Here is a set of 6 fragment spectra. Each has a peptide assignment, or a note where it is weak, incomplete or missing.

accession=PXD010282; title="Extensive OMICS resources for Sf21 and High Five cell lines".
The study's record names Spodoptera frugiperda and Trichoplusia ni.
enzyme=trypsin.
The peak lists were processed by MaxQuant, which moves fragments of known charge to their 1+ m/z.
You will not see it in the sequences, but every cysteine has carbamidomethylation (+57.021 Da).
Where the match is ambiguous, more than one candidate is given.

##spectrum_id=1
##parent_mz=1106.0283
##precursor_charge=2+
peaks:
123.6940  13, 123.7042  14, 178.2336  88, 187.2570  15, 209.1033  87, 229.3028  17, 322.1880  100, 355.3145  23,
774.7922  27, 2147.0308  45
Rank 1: AHLVFDM(ox)HQQVDGLQEAEK - 60%
Fragment assignments: b2 +AH 209.1033, b3 +L 322.1880

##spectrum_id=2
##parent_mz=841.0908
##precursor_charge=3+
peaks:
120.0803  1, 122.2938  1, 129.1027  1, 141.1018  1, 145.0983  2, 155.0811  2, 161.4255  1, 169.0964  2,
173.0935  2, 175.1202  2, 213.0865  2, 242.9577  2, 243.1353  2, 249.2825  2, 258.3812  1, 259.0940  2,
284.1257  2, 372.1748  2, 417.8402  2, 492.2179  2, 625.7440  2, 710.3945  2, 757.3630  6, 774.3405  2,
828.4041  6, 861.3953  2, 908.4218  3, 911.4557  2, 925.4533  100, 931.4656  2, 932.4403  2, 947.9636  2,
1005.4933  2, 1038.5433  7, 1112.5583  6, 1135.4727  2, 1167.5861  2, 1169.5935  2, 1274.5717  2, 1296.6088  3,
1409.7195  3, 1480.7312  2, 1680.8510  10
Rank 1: ATETPAAANTLALEELPAGQYSFR - 90%
Mods: none
Matched intensity: 77%
Fragment assignments: y1 +R 175.1202, y6 757.3630, y7 +A 828.4041, y8 +P 925.4533, y9 +L 1038.5433, y10 +E 1167.5861, y11 +E 1296.6088, y12 +L 1409.7195, y13 +A 1480.7312, b2 +AT 173.0935, b12 1112.5583, y8-NH3 908.4218, y17-H2O^2+ 931.4656, b2-H2O 155.0811, b3-H2O 284.1257, a2 145.0983, internal-PA-CO 141.1018, internal-PA 169.0964, internal-LE 243.1353, internal-EE 259.0940, F immonium 120.0803

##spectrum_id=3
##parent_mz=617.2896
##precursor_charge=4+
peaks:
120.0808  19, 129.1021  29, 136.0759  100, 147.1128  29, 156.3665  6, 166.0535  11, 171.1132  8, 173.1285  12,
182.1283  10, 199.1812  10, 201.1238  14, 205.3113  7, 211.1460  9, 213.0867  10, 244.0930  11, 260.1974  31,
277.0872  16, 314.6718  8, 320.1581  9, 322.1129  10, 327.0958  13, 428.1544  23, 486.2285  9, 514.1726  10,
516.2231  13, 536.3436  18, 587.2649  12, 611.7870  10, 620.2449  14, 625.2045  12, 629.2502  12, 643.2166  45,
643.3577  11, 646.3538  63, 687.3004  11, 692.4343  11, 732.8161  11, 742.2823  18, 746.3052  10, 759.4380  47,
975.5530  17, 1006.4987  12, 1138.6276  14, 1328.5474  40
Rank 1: DCHTEVYAGSHAYPGEGVYILK - 90%
Mods: only the fixed ones
Matched intensity: 53%
Fragment assignments: y1 +K 147.1128, y2 +L 260.1974, y4 +YI 536.3436, y6 +GV 692.4343, y9 +PGE 975.5530, y10 +Y 1138.6276, b4 514.1726, b5 +E 643.2166, b5^2+ 322.1129, b6 +V 742.2823, b11^2+ 629.2502, b12 +A 1328.5474, b13^2+ +Y 746.3052, y1-H2O 129.1021, b5-H2O 625.2045, b11-H2O^2+ 620.2449, internal-GEG 244.0930, Y immonium 136.0759

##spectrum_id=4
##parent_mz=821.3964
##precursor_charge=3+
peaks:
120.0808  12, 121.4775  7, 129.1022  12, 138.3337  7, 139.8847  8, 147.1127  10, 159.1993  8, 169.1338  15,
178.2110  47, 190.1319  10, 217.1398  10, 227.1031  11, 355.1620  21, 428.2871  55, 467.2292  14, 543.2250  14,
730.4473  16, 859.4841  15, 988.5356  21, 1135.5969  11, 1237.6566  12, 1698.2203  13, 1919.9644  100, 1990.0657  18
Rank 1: MGPEQPVGEATETFEESSKPAIK - 90%
Mods: none
Matched intensity: 64%
Fragment assignments: y1 +K 147.1127, y4 +PAI 428.2871, y7 +SSK 730.4473, y8 +E 859.4841, y9 +E 988.5356, y10 +F 1135.5969, y18 1919.9644, b5 543.2250, y1-H2O 129.1022, internal-PE 227.1031, internal-PEQ 355.1620, F immonium 120.0808

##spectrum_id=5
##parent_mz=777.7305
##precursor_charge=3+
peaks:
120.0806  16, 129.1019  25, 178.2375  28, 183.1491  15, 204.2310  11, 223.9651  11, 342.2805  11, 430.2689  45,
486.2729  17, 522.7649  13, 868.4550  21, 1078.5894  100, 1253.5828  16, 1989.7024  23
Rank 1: KIPDPDEEESLPIFQYPVSK - 60%
Fragment assignments: y4 430.2689, y7 +FQY 868.4550, y9 +PI 1078.5894, b11 1253.5828, y1-H2O 129.1019, internal-PIFQ 486.2729, F immonium 120.0806

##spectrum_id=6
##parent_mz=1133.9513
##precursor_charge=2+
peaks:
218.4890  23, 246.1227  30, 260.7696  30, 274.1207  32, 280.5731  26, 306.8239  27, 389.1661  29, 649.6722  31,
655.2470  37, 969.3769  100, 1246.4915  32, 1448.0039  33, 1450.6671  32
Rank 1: SWMSANSWANYGQECTSCK - 60%
Fragment assignments: y5 655.2470, y8 +GQE 969.3769, y10 +NY 1246.4915, b2 +SW 274.1207, a2 246.1227